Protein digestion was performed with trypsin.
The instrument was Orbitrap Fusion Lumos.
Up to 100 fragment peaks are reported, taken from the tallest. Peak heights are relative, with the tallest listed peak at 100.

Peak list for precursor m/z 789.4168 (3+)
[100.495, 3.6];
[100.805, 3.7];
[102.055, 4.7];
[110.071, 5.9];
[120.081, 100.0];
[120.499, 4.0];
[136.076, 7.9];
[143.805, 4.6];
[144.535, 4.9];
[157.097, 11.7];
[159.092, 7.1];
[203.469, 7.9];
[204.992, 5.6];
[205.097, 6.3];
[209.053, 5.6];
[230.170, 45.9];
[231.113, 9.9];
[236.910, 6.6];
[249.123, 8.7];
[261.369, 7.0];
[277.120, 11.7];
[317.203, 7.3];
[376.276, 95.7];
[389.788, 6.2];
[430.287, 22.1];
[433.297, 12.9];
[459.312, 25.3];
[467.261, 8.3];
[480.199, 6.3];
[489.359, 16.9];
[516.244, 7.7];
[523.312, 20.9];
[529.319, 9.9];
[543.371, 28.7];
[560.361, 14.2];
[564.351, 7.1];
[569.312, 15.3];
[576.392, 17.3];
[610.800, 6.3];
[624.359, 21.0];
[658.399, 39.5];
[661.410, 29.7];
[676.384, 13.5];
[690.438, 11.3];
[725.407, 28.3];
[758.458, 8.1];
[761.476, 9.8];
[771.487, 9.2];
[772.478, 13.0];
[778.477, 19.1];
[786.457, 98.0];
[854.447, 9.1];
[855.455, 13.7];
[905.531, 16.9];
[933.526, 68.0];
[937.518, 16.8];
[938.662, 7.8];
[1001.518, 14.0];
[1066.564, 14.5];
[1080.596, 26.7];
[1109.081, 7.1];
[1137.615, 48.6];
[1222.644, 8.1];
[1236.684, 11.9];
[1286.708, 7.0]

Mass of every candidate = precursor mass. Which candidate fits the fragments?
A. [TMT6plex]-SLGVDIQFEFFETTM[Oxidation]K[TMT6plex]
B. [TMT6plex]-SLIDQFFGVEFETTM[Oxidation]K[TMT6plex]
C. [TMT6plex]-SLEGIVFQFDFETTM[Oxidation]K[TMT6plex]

Selected: B, [TMT6plex]-SLIDQFFGVEFETTM[Oxidation]K[TMT6plex]. Matches among the b and y ions: 8 for A, 15 for B and 8 for C.

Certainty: very high, 99%
Interpreted peaks:
immonium F 120.081
b5+ 786.457
y1+ 376.276
b6+ 933.526
b8+ 1137.615
tag ion 230.170
b4+ 658.399
y4-CH4SO+ 661.410
b3+ 543.371
y4+ 725.407
b7+ 1080.596
y2-CH4SO+ 459.312
b2+ 430.287
y3+ 624.359
y2+ 523.312
a6+ 905.531
y6-CH4SO+ 937.518
y7-CH4SO+ 1066.564
y3-CH4SO+ 560.361
y6+ 1001.518
b9+ 1236.684
internal EF 277.120
internal GV 157.097
y5+ 854.447
internal EF-CO 249.123
a5+ 758.458
b1+ 317.203
internal FG 205.097
immonium E 102.055